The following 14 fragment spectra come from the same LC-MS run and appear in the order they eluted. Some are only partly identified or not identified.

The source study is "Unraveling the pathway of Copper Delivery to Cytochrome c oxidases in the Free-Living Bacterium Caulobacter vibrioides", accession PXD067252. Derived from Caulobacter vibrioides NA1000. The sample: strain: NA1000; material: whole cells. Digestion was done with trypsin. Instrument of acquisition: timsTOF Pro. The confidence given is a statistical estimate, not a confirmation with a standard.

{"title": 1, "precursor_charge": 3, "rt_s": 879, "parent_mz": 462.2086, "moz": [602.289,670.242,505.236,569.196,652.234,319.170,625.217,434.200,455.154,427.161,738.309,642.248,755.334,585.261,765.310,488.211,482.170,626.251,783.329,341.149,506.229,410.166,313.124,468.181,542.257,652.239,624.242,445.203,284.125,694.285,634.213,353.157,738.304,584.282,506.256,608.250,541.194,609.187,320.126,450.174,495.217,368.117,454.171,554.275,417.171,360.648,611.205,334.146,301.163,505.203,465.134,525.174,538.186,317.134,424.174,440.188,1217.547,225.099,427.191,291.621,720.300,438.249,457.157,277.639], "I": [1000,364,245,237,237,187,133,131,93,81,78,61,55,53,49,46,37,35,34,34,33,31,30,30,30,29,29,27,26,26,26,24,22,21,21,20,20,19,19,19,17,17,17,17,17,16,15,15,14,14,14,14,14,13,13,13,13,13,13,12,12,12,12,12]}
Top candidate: SDDHNTIPADGSR (99%)
Modified residues: none; Stretches of unproven order: S1-H4, G11-R13
Ions assigned: y3 +GSR = 319.170; y4 +D = 434.200; y5 +A = 505.236; y6 +P = 602.289; b4 = 455.154; b5 +N = 569.196; b6 +T = 670.242; b7 +I = 783.329; y3-H2O = 301.163; y4-NH3 = 417.171; y5-NH3 = 488.211; y6-H2O = 584.282; y6-NH3 = 585.261; b6-H2O = 652.234; b7-H2O = 765.310; a4 = 427.161; a6 = 642.248; a7 = 755.334; internal-PAD = 284.125; internal-PADG = 341.149; internal-HNT = 353.157; internal-DHNT = 468.181

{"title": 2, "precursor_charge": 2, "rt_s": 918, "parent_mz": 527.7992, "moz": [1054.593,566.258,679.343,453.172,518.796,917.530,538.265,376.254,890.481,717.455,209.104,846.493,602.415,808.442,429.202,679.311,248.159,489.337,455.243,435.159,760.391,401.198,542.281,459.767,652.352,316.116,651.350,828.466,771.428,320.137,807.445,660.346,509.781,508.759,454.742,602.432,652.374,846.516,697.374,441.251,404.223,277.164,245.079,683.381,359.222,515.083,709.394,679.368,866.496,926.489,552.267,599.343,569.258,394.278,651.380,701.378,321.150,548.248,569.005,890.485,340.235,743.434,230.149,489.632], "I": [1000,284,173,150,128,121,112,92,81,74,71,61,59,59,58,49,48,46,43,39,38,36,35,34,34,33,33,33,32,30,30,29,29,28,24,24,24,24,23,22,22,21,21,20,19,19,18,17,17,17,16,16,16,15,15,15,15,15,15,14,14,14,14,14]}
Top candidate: HAEDIIKTK (99%)
Modified residues: none; Stretches of unproven order: none
Ions assigned: y2 +TK = 248.159; y3 +K = 376.254; y4 +I = 489.337; y5 +I = 602.432; y6 +D = 717.455; y6^2+ = 359.222; y7 +E = 846.493; y8 +A = 917.530; b2 +HA = 209.104; b4 +ED = 453.172; b5 +I = 566.258; b6 +I = 679.343; b7 +K = 807.445; b7^2+ = 404.223; b8^2+ +T = 454.742; y2-H2O = 230.149; b3-H2O = 320.137; b4-H2O = 435.159; b5-H2O = 548.248; b8-H2O = 890.481; a5 = 538.265; a6 = 651.350; prec-H2O^2+ = 518.796; prec = 1054.593; internal-AED = 316.116

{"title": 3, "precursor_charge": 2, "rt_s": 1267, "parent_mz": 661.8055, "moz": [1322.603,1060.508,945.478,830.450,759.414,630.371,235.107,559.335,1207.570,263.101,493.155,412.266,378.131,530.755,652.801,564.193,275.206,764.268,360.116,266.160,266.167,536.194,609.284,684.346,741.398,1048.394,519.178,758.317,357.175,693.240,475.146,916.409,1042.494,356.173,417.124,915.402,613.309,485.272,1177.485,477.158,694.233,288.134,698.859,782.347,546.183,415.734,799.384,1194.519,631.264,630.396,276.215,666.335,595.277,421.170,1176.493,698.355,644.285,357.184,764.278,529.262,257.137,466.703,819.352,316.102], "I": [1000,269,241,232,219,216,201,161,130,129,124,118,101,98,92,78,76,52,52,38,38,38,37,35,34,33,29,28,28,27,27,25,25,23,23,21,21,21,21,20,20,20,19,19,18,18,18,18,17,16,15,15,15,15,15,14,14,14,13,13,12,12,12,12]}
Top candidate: DFDDAEAFHKK (99%)
Modified residues: none; Stretches of unproven order: none
Ions assigned: y2 +KK = 275.206; y3 +H = 412.266; y4 +F = 559.335; y5 +A = 630.371; y6 +E = 759.414; y7 +A = 830.450; y7^2+ = 415.734; y8 +D = 945.478; y9 +D = 1060.508; y9^2+ = 530.755; y10 +F = 1207.570; b2 +DF = 263.101; b3 +D = 378.131; b4 +D = 493.155; b5 +A = 564.193; b6 +E = 693.240; b7 +A = 764.278; b9 +FH = 1048.394; b10 +K = 1176.493; y6-H2O = 741.398; y9-H2O = 1042.494; y10-H2O^2+ = 595.277; b3-H2O = 360.116; b4-H2O = 475.146; b5-H2O = 546.183; a2 = 235.107; prec-H2O^2+ = 652.801; prec = 1322.603; internal-HK = 266.160; internal-AFH = 356.173

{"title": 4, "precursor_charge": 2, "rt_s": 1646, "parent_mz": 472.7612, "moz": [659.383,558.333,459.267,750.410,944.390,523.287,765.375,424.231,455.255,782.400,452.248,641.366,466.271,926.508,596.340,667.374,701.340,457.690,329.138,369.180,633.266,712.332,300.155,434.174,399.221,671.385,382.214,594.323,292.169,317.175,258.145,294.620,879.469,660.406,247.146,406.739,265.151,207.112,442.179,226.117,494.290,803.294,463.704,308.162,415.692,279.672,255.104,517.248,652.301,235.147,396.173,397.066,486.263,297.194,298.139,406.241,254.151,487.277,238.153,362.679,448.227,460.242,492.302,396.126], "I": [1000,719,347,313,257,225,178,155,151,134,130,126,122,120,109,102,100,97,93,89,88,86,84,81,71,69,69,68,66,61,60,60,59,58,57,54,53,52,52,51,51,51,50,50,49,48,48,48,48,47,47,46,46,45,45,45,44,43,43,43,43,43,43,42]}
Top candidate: DGLTVNVAR (90%)
Modified residues: none; Stretches of unproven order: D1-L3, N6-R9
Ions assigned: y4 = 459.267; y5 +V = 558.333; y5^2+ = 279.672; y6 +T = 659.383; y6-H2O = 641.366; y8-H2O^2+ = 406.241; y8-NH3^2+ = 406.739; b4-H2O = 369.180; a3 = 258.145

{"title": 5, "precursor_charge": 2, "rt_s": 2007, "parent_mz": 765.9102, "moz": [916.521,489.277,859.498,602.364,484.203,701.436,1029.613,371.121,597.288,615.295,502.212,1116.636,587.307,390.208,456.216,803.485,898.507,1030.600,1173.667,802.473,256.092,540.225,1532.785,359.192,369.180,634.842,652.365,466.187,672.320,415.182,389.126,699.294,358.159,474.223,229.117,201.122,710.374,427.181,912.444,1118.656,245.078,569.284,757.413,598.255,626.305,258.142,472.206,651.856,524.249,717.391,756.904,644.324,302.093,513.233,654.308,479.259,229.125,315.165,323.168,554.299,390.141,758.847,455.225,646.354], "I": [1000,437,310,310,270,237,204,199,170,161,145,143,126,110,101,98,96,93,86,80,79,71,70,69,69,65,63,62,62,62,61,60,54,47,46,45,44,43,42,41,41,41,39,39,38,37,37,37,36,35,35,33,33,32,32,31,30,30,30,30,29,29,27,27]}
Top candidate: IDEGSIGGTVIVNTR (99%)
Modified residues: none; Stretches of unproven order: I1-D2, N13-R15
Ions assigned: y3 +NTR = 390.208; y4 +V = 489.277; y5 +I = 602.364; y6 +V = 701.436; y7 +T = 802.473; y8 +G = 859.498; y9 +G = 916.521; y10 +I = 1029.613; y11 +S = 1116.636; y12 +G = 1173.667; y13^2+ +E = 651.856; b2 +ID = 229.117; b3 +E = 358.159; b4 +G = 415.182; b5 +S = 502.212; b6 +I = 615.295; b7 +G = 672.320; y9-H2O = 898.507; b5-H2O = 484.203; b6-H2O = 597.288; b7-H2O = 654.308; a2 = 201.122; a6 = 587.307; a7 = 644.324; prec-H2O^2+ = 756.904; internal-DE = 245.078; internal-VNT = 315.165

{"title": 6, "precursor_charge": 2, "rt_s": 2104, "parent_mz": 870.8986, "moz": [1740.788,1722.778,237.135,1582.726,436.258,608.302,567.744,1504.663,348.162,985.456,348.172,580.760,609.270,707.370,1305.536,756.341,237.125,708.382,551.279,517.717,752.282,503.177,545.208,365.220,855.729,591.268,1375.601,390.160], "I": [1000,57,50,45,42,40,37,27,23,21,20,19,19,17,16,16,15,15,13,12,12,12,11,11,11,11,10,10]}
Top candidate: HVEENFDYVGDAFAK (99%)
Modified residues: none; Stretches of unproven order: H1-V2, E4-N5, D7-Y8, F13-K15
Ions assigned: y3 +FAK = 365.220; y4 +A = 436.258; y5 +D = 551.279; y6 +G = 608.302; y7 +V = 707.370; y9 +DY = 985.456; y12 +ENF = 1375.601; y13 +E = 1504.663; b2 +HV = 237.135; b5 +EEN = 609.270; b6 +F = 756.341; b8^2+ +DY = 517.717; b11 +VGD = 1305.536; y6-NH3 = 591.268; b3-H2O = 348.162; prec = 1740.788

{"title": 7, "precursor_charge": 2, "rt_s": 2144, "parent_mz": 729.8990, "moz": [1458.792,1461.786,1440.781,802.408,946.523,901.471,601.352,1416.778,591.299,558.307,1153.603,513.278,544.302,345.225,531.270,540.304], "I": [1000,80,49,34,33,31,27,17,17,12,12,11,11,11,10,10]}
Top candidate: LTETLVDVNEVAR (90%)
Modified residues: none; Stretches of unproven order: L1-L5, D7-E10, V11-R13
Ions assigned: y3 +VAR = 345.225; y7 = 802.408; y8 +V = 901.471; b5 = 558.307; b5-H2O = 540.304

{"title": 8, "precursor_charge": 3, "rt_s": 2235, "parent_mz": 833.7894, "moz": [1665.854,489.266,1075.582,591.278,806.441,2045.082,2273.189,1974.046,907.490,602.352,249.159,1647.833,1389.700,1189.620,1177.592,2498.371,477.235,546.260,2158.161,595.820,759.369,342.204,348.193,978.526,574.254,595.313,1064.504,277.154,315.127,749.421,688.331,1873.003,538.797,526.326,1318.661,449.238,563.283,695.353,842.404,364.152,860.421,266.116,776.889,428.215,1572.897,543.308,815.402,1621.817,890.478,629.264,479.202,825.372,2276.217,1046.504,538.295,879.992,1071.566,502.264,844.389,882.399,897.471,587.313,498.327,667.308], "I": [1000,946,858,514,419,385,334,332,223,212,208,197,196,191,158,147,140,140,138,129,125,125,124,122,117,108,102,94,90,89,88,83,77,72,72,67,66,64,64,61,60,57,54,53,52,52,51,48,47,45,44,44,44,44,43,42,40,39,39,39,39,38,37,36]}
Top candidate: LLDLATDGQGGPRPLTLTHPDALK (90%)
Modified residues: none; Stretches of unproven order: D7-Q9, G10-H19, P20-K24
Ions assigned: y5 = 543.308; y15 = 1572.897; y18 +DGQ = 1873.003; y19 +T = 1974.046; y20 +A = 2045.082; y21 +L = 2158.161; y22 +D = 2273.189; b3 +LLD = 342.204; b5 +LA = 526.326; y9-NH3 = 978.526; y14-H2O^2+ = 749.421; a5 = 498.327
Likely co-fragmented peptide: LYAENPATGFLPSTGK (2+), giving b2 = 277.154; b3 = 348.193; b4 = 477.235; y5 = 489.266; b5 = 591.278; y6 = 602.352; b6 = 688.331; b7 = 759.369; y8 = 806.441; b8 = 860.421; y9 = 907.490; b10 = 1064.504; y11 = 1075.582; b11 = 1177.592; y12 = 1189.620; y13 = 1318.661; y14 = 1389.700

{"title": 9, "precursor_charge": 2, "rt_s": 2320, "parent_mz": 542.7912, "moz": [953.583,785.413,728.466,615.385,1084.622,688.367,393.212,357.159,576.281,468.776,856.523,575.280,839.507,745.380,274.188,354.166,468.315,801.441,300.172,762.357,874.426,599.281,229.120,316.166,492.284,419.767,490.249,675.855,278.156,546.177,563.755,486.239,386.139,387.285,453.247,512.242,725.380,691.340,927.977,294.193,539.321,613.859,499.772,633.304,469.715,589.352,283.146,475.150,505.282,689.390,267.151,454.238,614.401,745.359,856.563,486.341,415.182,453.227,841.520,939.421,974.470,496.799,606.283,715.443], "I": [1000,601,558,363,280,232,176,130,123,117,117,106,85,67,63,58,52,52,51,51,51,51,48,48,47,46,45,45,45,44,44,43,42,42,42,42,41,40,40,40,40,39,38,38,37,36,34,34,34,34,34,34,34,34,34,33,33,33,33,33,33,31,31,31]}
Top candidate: LWPLGEDVR (98%)
Modified residues: none; Stretches of unproven order: L1-W2, G5-D7, V8-R9
Ions assigned: y2 +VR = 274.188; y5 +GED = 575.280; y6 +L = 688.367; y7 +P = 785.413; y7^2+ = 393.212; b2 +LW = 300.172; internal-LGED = 415.182

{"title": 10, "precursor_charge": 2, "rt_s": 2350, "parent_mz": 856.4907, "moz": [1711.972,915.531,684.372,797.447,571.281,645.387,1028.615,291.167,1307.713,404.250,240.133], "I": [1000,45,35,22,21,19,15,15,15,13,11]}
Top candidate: KQEGGALIGAAAGALLGSK (90%)
Modified residues: none; Stretches of unproven order: K1-A6, G9-A12, G13-L15, G17-K19
Ions assigned: y3 +GSK = 291.167; y4 +L = 404.250; y7 +GAL = 645.387; y11 = 915.531; y12 +I = 1028.615; b6 = 571.281; b7 +L = 684.372; b8 +I = 797.447; b2-NH3 = 240.133; prec = 1711.972

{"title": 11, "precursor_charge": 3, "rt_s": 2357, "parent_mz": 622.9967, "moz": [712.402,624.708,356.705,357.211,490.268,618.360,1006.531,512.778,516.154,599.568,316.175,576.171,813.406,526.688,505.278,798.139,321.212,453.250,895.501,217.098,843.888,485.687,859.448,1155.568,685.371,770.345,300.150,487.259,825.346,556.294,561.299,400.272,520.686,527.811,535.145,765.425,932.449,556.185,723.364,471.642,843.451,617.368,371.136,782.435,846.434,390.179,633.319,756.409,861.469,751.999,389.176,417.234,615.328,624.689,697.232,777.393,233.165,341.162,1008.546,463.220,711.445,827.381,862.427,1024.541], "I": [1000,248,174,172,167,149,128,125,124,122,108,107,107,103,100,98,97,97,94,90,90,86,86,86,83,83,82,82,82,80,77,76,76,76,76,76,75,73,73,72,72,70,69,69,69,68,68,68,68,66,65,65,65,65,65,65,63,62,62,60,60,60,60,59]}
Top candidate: KQTLFFSATMPPEITR (90%)
Modified residues: none; Stretches of unproven order: K1-F5, S7-T9, P11-R16
Ions assigned: y6 = 712.402; y6^2+ = 356.705; y7 +M = 843.451; b5 = 618.360; b6 +F = 765.425; b9 +SAT = 1024.541; b9^2+ = 512.778; b10 +M = 1155.568; b8-H2O^2+ = 453.250; b9-H2O = 1006.531; internal-QTLF = 490.268

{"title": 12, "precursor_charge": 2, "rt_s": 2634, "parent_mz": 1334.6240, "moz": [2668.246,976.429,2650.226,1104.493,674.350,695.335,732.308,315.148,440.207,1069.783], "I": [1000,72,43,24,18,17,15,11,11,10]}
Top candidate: QGQALDVFYVQDVTGAPFGC[Carbamidomethyl]ENPR (60%)
Ions assigned: y6 = 732.308; y8 +PF = 976.429; y10 +GA = 1104.493; b7-NH3 = 695.335; prec = 2668.246

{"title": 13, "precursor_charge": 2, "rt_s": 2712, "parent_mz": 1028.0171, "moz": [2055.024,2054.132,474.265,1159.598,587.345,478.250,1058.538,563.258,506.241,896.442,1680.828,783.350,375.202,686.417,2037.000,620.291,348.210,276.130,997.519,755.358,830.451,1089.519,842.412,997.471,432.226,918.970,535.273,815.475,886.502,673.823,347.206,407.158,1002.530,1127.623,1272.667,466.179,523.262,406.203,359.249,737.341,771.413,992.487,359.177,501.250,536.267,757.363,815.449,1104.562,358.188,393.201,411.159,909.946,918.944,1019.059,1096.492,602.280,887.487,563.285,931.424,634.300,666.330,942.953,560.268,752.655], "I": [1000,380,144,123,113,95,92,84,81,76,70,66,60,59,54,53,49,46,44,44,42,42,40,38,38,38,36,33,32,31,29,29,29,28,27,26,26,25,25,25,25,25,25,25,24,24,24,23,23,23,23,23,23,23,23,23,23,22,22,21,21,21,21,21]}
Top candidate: AFGVMGGYITGDAEVIDAIR (99%)
Modified residues: none; Stretches of unproven order: G11-D12, D17-R20
Ions assigned: y4 = 474.265; y5 +I = 587.345; y6 +V = 686.417; y7 +E = 815.475; y8 +A = 886.502; y10 +GD = 1058.538; y11 +T = 1159.598; y12 +I = 1272.667; y16 = 1680.828; y18^2+ +GV = 918.970; y19^2+ +F = 992.487; b3 +AFG = 276.130; b4 +V = 375.202; b5 +M = 506.241; b6 +G = 563.258; b7 +G = 620.291; b8 +Y = 783.350; b9 +I = 896.442; b10 +T = 997.471; y18-H2O^2+ = 909.946; b7-H2O = 602.280; a4 = 347.206; a5 = 478.250; prec = 2055.024

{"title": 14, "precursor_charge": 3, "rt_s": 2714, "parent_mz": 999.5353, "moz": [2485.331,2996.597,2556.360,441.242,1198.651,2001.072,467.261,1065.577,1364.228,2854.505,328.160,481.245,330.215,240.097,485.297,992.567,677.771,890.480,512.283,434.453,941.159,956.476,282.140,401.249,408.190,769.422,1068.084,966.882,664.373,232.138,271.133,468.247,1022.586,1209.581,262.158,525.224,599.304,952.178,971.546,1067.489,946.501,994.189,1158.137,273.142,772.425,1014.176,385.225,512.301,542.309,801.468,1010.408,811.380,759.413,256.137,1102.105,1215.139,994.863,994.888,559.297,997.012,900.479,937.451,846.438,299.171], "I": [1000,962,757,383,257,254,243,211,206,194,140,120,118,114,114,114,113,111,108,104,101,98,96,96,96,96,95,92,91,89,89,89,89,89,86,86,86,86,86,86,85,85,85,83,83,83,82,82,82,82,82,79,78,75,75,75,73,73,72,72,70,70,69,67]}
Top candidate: AAQGLAGDLASTTLLATDKPVLMAPAMNVR (60%)
Ions assigned: y11 = 1198.651; y24 = 2485.331; y25 +A = 2556.360; y28 +QGL = 2854.505; y28^3+ = 952.178; b4 = 328.160; b5 +L = 441.242; b6 +A = 512.283; prec = 2996.597; internal-QGL = 299.171